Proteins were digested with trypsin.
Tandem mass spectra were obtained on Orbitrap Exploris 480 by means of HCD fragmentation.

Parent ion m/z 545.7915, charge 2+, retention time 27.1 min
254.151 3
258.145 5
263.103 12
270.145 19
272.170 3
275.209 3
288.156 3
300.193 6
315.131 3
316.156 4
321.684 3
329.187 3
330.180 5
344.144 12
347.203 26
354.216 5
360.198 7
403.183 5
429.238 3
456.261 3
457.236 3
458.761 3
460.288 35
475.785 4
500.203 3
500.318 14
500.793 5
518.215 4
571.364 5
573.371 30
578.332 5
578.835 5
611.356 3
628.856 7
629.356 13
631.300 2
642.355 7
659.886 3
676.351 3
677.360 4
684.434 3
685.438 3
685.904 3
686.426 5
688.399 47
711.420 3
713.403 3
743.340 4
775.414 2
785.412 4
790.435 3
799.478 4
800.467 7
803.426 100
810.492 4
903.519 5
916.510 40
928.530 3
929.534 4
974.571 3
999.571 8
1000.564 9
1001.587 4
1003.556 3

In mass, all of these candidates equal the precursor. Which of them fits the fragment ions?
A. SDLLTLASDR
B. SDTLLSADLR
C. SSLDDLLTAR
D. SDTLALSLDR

Candidate C.

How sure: 99%
Assignments:
803.426 y7
688.399 y6
916.510 y8
460.288 y4
573.371 y5
347.203 y3
270.145 b3-H2O
344.144 LDD internal
403.183 b4
330.180 y3-NH3
785.412 y7-H2O
518.215 b5
500.203 b5-H2O
458.761 y8++
1003.556 y9
288.156 b3
631.300 b6